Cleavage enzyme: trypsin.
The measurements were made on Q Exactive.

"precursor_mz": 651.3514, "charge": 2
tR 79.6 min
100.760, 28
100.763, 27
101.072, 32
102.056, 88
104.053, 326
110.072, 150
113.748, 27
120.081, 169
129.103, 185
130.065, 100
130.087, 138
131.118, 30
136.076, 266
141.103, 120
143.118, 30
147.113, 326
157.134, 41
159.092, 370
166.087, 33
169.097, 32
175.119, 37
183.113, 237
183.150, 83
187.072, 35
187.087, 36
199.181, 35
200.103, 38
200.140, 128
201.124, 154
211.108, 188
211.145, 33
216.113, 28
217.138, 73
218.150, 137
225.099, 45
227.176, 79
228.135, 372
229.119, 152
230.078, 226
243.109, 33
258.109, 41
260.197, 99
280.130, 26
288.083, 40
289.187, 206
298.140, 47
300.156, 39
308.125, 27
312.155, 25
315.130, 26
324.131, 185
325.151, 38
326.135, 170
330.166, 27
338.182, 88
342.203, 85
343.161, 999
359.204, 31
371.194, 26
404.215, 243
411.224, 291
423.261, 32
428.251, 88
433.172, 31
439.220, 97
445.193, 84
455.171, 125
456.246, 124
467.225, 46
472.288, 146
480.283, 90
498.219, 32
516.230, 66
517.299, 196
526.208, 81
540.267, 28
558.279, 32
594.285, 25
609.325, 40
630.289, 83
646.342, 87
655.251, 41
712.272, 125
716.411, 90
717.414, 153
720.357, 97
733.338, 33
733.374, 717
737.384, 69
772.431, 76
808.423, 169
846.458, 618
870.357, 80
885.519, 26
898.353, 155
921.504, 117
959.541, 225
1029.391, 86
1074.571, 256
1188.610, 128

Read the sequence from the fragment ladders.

Taking the precursor at m/z 651.3514 with its charge of 2+, we get a neutral mass of 1300.688 Da.

y series, C-terminal end first, starting from the mass of water plus a proton (19.018):
y1 147.113: +128.095 = K
y2 218.150: +71.037 = A
y3 289.187: +71.037 = A
y4 404.215: +115.028 = D
y5 517.299: +113.084 = L/I
y6 646.342: +129.043 = E
y7 733.374: +87.032 = S
y8 846.458: +113.084 = L/I
y9 959.541: +113.083 = L/I
y10 1074.571: +115.030 = D
y11 1188.610: +114.039 = N
MH+ exceeds the last y ion by 113.09, corresponding to L/I

b ladder, starting at 1.007 for a proton, read from the N-terminus:
b2 228.135: +227.128 = possibly A + R, or L/I + N, or Q + V
b3 343.161: +115.026 = D
b4 456.246: +113.085 = L/I

The match is the peptide INDLLSELDAAK. Its calculated mass is 1300.687 Da. Telling L from I takes more than these masses.

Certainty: 0.99
Explained peaks: immonium E 102.056, y1-H2O 129.103, y1-NH3 130.087, y1 147.113, DA internal 187.072, LL-CO internal 199.181, a2 200.140, y2-NH3 201.124, b2-NH3 211.108, y2 218.150, LL internal 227.176, b2 228.135, DL internal 229.119, ND internal 230.078, DAA internal 258.109, y3 289.187, LDA internal 300.156, LSE-H2O internal 312.155, b3-H2O 325.151, b3-NH3 326.135, LSE internal 330.166, DLL internal 342.203, b3 343.161, LDAA internal 371.194, y4 404.215, a4 428.251, b4-NH3 439.220, SELD internal 445.193, b4 456.246, y5 517.299, y6 646.342, y7 733.374, y8 846.458, y9 959.541, y10 1074.571, y11 1188.610